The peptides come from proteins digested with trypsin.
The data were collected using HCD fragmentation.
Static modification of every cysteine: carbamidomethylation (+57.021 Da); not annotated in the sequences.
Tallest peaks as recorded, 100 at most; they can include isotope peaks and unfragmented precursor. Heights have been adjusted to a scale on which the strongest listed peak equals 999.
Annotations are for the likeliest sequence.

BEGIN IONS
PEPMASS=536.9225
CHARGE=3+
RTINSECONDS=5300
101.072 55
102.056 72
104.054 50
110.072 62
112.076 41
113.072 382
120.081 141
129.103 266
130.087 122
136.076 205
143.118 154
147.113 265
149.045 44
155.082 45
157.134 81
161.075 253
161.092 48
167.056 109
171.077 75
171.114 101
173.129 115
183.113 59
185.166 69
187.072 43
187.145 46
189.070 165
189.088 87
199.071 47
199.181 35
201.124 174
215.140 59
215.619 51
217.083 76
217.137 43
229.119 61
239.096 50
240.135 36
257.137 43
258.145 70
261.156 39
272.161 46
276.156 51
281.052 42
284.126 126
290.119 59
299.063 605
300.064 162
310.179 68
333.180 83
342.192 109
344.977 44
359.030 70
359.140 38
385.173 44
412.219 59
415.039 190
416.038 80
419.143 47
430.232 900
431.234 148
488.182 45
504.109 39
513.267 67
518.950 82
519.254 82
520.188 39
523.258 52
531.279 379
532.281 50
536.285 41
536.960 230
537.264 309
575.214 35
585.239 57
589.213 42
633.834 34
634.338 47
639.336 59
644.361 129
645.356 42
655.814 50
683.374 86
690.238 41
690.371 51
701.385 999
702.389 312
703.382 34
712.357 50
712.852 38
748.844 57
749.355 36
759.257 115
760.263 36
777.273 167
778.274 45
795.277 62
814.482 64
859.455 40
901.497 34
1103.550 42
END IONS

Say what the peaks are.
[(147.11, "y1 +K"), (276.16, "y2 +E"), (333.18, "y3 +G"), (430.23, "y4 +P"), (215.62, "y4++"), (531.28, "y5 +T"), (644.36, "y6 +L"), (701.39, "y7 +G"), (814.48, "y8 +I"), (901.50, "y9 +S"), (1103.55, "y11 +SD"), (189.07, "b2 +GM"), (290.12, "b3 +T"), (795.28, "b8"), (129.10, "y1-H2O"), (130.09, "y1-NH3"), (258.15, "y2-H2O"), (412.22, "y4-H2O"), (513.27, "y5-H2O"), (257.14, "y5-H2O++"), (683.37, "y7-H2O"), (342.19, "y7-H2O++"), (359.14, "b4-H2O"), (488.18, "b5-H2O"), (575.21, "b6-H2O"), (690.24, "b7-H2O"), (777.27, "b8-H2O"), (161.08, "a2"), (143.12, "int(IG-CO)"), (155.08, "int(PG)"), (161.09, "int(TS-CO)"), (171.08, "int(TS-H2O)"), (171.11, "int(IG)"), (173.13, "int(SI-CO)"), (183.11, "int(SI-H2O)"), (187.07, "int(GE)"), (187.15, "int(LT-CO)"), (189.09, "int(TS)"), (199.07, "int(SE-H2O)"), (201.12, "int(SI)"), (215.14, "int(LT)"), (217.08, "int(SE)"), (272.16, "int(GLT)"), (284.13, "int(PGE)"), (385.17, "int(TPGE)"), (419.14, "int(SESD)"), (102.06, "Imm-E"), (104.05, "Imm-M"), (431.23, "y4 M+1"), (532.28, "y5 M+1"), (702.39, "y7 M+1"), (778.27, "b8-H2O M+1")]

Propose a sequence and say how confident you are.
1. GMTSESDSIGLTPGEK (almost certain, 99%)

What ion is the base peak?
The peak at m/z 701.385 belongs to y7, i.e. the last 7 residues (GLTPGEK), charge 1+.

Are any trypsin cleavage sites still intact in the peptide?
Missed sites: 0.

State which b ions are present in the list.
b2, b3 and b8.